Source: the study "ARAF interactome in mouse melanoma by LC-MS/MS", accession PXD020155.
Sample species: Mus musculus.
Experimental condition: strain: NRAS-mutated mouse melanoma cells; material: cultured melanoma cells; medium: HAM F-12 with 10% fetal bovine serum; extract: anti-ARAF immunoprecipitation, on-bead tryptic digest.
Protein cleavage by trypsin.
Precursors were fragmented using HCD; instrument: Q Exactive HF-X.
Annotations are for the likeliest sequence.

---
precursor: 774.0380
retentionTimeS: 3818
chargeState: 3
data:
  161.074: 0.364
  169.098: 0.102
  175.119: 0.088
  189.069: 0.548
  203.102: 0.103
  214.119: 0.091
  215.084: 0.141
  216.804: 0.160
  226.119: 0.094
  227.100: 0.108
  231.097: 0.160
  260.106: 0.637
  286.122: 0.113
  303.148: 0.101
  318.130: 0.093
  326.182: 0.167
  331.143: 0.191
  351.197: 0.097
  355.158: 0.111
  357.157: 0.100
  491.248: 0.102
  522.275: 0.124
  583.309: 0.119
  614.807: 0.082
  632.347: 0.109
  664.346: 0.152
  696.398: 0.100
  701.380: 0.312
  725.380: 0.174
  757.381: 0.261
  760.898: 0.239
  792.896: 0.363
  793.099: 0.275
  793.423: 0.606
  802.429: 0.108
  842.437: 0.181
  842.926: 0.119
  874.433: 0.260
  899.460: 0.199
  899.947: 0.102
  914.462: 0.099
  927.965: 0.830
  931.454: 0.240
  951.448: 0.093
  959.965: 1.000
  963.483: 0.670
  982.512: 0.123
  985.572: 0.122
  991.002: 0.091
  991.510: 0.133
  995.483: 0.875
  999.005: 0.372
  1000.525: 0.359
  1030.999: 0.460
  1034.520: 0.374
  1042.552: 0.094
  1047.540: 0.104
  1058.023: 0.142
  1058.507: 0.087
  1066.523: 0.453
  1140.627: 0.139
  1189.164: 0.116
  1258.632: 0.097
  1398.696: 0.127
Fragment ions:
- y1 +R, 175.12
- y10²⁺, 614.81
- y11²⁺ +V, 664.35
- y12²⁺ +W, 757.38
- y13²⁺ +A, 792.90
- y14²⁺ +Y, 874.43
- y15²⁺ +N, 931.45
- y16²⁺ +G, 959.97
- y17²⁺ +A, 995.48
- y18²⁺ +A, 1031.00
- y19²⁺ +A, 1066.52
- b2 +GM, 189.07
- b3 +A, 260.11
- b4 +A, 331.14
- y11-CH4SO²⁺, 632.35
- y12-CH4SO²⁺, 725.38
- y13-CH4SO²⁺, 760.90
- y14-CH4SO²⁺, 842.44
- y15-CH4SO²⁺, 899.46
- y16-CH4SO²⁺, 927.97
- y16-NH3²⁺, 951.45
- y17-CH4SO²⁺, 963.48
- y18-CH4SO²⁺, 999.01
- y19-CH4SO²⁺, 1034.52
- a2, 161.07
- a4, 303.15
- int. VN, 214.12
Best candidate: GMAAAGNYAWVNRSSM(ox)TFLTR (confident, 99%)
Elemental formula: C100H154N30O30S2; Bonds covered: 11 of 20; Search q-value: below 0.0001; Protein match: RNA-splicing ligase RtcB homolog (Rtcb, Q99LF4); Taxon: Mus musculus; Precursor neutral mass: 2319.092 Da; Residues whose order the peaks leave open: G1-M2, N12-T20